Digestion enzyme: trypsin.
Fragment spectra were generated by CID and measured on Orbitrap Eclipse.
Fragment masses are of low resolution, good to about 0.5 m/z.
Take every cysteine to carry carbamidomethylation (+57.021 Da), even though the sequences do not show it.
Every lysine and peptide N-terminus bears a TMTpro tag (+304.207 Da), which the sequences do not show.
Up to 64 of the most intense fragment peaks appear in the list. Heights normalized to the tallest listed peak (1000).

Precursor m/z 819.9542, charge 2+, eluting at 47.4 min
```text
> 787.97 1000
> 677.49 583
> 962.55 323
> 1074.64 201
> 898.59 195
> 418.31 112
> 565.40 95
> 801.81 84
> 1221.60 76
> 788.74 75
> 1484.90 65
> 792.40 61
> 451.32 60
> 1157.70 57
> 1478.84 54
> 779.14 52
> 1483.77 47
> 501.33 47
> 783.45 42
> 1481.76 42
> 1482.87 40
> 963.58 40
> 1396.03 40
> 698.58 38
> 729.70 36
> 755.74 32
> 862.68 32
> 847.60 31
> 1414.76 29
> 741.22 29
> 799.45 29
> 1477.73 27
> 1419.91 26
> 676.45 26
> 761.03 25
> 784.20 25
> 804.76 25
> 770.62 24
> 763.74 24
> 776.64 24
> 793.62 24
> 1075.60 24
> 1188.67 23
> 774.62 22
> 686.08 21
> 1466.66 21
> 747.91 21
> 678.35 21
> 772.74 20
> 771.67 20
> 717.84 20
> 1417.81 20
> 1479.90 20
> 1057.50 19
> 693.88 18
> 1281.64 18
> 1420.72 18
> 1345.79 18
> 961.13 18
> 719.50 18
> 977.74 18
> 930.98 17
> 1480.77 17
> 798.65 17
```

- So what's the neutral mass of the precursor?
  It comes to 1637.894 Da, via (m/z − 1.00728) × 2.

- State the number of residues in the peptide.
  It has 9 residues.

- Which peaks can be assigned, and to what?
  451.32 y1; 677.49 y3; 792.40 y4; 1074.64 y7; 1221.60 y8; 418.31 b1; 565.40 b2; 719.50 b4; 847.60 b5; 962.55 b6; 1188.67 b8; 678.35 y3 M+1; 963.58 b6 M+1; 1075.60 y7 M+1

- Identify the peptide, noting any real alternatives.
  LM(ox)PGQDPEK [0.99]